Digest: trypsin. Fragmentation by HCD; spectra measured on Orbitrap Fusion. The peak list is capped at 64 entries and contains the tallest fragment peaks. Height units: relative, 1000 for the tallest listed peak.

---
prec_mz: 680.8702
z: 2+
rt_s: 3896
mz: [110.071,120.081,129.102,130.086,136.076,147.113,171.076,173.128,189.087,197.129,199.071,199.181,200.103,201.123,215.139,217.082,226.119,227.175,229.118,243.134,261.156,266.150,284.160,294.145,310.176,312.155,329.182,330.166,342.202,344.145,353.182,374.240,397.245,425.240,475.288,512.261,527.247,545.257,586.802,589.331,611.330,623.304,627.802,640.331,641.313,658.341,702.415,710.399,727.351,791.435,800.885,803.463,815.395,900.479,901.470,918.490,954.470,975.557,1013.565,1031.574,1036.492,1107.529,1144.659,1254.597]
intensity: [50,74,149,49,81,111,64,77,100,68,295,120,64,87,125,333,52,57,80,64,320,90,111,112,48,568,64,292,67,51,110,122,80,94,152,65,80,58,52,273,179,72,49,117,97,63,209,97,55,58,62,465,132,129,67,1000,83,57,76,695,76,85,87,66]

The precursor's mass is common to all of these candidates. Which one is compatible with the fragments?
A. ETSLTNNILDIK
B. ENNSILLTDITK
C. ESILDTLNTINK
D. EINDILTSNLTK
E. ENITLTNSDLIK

Option C, ESILDTLNTINK. Match counts for b and y ions: 1 for A, 1 for B, 12 for C, 3 for D and 1 for E.

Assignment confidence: 99%
Matched peaks: y1-H2O = 129.102; y1-NH3 = 130.086; y1 = 147.113; int. SI-CO = 173.128; a2 = 189.087; int. TL-H2O = 197.129; b2-H2O = 199.071; int. IL-CO = 199.181; int. SI = 201.123; int. TL = 215.139; b2 = 217.082; int. IL = 227.175; int. LD = 229.118; y2 = 261.156; b3-H2O = 312.155; int. TLN = 329.182; b3 = 330.166; int. ILD = 342.202; y3 = 374.240; b4-H2O = 425.240; y4 = 475.288; y5 = 589.331; b6-H2O = 641.313; y6 = 702.415; y7 = 803.463; y8-H2O = 900.479; y8-NH3 = 901.470; y8 = 918.490; y9-H2O = 1013.565; y9 = 1031.574; y10 = 1144.659